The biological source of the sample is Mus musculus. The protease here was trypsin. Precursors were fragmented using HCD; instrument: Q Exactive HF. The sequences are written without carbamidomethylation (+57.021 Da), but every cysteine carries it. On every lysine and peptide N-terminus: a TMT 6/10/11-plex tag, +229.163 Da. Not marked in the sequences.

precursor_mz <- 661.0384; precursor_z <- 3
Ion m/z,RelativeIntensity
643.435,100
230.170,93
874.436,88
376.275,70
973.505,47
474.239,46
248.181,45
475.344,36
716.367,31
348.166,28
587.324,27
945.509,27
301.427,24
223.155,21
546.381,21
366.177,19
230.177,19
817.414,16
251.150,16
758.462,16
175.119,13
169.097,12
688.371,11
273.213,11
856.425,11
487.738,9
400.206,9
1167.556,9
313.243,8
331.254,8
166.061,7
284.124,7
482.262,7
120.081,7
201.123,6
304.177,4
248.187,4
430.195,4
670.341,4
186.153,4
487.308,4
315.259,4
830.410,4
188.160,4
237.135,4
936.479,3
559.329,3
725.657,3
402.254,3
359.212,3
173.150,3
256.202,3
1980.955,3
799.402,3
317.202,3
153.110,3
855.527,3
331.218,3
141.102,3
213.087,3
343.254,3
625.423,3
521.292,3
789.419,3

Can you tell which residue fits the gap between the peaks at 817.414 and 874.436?
The gap comes to 57.022. The residue that fits is glycine (G), residue mass 57.021.

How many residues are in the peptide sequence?
Residue count: 14.

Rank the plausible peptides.
EDLETGVHLDPAVK
Estimated confidence: very high

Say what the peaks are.
m/z 643.435: y4
m/z 230.170: tag ion
m/z 874.436: b6
m/z 376.275: y1
m/z 973.505: b7
m/z 474.239: b2
m/z 475.344: y2
m/z 716.367: b4
m/z 587.324: b3
m/z 945.509: a7
m/z 223.155: HL-CO internal
m/z 546.381: y3
m/z 366.177: HLD internal
m/z 817.414: b5
m/z 251.150: HL internal
m/z 758.462: y5
m/z 169.097: PA internal
m/z 688.371: a4
m/z 856.425: b6-H2O
m/z 284.124: DPA internal
m/z 237.135: VH internal
m/z 559.329: a3
m/z 359.212: b1
m/z 799.402: b5-H2O
m/z 331.218: a1
m/z 141.102: PA-CO internal
m/z 213.087: DP internal
m/z 625.423: y4-H2O
m/z 789.419: a5

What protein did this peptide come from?
Pre-mRNA-processing factor 17 (Cdc40, Q9DC48), residues 64 to 77.

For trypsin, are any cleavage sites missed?
None.

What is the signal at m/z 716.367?
It is b4 at m/z 716.367: the first 4 residues (EDLE), charge 1+.

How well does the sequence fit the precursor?
Since the calculated m/z is 661.0384, the error works out to 0.0 ppm.